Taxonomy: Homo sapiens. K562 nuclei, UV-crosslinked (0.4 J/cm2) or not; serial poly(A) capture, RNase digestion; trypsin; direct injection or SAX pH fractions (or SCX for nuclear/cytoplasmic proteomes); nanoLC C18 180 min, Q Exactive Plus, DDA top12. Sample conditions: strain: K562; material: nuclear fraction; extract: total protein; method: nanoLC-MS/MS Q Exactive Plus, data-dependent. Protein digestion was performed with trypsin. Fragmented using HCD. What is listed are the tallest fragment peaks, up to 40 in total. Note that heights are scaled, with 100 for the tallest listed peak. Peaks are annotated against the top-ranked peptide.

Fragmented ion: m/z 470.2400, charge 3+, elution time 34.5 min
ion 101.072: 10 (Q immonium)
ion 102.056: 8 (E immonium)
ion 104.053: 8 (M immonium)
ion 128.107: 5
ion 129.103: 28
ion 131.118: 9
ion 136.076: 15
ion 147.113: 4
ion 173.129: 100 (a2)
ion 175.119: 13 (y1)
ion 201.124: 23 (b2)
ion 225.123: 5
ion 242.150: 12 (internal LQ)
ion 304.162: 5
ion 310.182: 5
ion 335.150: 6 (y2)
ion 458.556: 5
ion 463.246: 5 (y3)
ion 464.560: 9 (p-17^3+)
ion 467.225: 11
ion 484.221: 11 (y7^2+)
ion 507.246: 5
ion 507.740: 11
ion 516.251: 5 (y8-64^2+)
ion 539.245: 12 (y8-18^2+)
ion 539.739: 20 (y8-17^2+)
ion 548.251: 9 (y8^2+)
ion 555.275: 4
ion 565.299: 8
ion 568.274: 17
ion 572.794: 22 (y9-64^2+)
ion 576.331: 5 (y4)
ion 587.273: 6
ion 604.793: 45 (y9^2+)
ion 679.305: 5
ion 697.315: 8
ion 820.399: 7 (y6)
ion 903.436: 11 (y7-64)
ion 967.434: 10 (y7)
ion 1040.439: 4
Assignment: TVLQM(ox)DELKC(cam)R (0.90)
Monoisotopic mass: 1407.6850 Da
Precursor mass error: +9.3 ppm
Bond coverage: 8 of 10
Residues whose order the peaks leave open: T1-V2, D6-E7